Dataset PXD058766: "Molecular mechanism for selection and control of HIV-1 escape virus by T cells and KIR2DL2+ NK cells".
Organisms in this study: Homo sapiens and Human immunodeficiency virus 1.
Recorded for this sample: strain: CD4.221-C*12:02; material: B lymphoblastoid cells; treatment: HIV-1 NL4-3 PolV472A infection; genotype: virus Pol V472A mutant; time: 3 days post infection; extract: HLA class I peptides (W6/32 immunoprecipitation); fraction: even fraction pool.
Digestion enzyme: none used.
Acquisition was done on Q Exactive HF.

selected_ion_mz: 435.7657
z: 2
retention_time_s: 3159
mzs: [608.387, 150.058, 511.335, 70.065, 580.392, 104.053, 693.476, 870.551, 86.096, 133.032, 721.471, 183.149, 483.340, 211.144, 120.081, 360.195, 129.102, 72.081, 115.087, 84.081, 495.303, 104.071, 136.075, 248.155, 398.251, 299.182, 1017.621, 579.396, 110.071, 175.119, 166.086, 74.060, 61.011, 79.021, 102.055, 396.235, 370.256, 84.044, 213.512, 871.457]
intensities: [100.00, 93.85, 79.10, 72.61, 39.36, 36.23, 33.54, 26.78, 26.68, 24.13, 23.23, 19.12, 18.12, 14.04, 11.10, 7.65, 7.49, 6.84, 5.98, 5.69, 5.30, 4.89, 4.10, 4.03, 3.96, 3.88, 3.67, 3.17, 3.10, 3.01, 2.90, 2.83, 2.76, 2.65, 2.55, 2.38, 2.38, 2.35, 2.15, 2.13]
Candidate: AARVLPIM, very high
Modifications: none; Molecular formula: C39H71N11O9S; Calculated monoisotopic mass: 869.5157 Da; Precursor error: +1.3 ppm; Bonds covered: 5 of 7; Protein: Serine/threonine-protein phosphatase 2A 56 kDa regulatory subunit delta isoform (PPP2R5D, Q14738); Position in protein: 439-446; Observed mass: 869.517 Da; Residues the ladder does not order: A1-R3
Interpreted peaks:
70.065 → P immonium
72.081 → V immonium
86.096 → L/I immonium
104.053 → M immonium
115.087 → a2
150.058 → y1
183.149 → internal LP-CO
211.144 → internal LP
299.182 → b3
360.195 → y3
370.256 → a4
398.251 → b4
483.340 → a5
511.335 → b5
580.392 → a6
608.387 → b6
693.476 → a7
721.471 → b7